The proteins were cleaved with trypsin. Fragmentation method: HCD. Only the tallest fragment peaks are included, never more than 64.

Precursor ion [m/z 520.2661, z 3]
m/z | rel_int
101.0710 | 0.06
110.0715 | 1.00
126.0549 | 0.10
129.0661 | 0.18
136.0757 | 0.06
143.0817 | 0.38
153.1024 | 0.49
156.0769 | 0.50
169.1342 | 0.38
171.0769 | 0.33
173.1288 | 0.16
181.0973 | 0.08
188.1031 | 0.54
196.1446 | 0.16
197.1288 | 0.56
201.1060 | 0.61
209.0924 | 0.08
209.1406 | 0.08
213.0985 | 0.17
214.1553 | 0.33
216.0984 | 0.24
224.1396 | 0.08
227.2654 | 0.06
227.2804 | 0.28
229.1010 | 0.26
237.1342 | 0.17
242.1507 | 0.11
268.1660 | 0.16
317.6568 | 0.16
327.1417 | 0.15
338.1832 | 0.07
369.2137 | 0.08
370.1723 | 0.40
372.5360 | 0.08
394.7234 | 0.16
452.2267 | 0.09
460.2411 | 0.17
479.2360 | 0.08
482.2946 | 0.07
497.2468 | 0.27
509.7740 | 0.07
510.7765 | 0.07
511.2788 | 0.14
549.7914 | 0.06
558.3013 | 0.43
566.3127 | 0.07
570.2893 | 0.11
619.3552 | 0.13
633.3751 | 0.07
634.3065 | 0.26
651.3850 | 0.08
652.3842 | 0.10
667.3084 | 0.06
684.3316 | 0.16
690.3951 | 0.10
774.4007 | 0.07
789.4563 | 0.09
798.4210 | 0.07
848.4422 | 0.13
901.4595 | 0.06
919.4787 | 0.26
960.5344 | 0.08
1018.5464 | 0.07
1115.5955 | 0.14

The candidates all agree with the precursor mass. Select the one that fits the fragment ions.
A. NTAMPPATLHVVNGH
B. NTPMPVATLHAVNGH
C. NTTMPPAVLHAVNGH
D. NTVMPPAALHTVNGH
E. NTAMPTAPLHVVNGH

B, sequence NTPMPVATLHAVNGH. Totals of matched b and y ions: 4 for A, 14 for B, 7 for C, 7 for D and 4 for E.

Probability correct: 0.99
Fragment ions:
m/z 110.0715: Imm-H
m/z 156.0769: y1
m/z 188.1031: a2
m/z 213.0985: y2
m/z 216.0984: b2
m/z 268.1660: internal PVA
m/z 317.6568: y6^2+
m/z 327.1417: y3
m/z 369.2137: internal PVAT
m/z 460.2411: y9^2+
m/z 482.2946: internal PVATL
m/z 497.2468: y5
m/z 509.7740: y10^2+
m/z 549.7914: y11-NH3^2+
m/z 558.3013: y11^2+
m/z 619.3552: internal PVATLH
m/z 634.3065: y6
m/z 848.4422: y8
m/z 901.4595: y9-H2O
m/z 919.4787: y9
m/z 1018.5464: y10
m/z 1115.5955: y11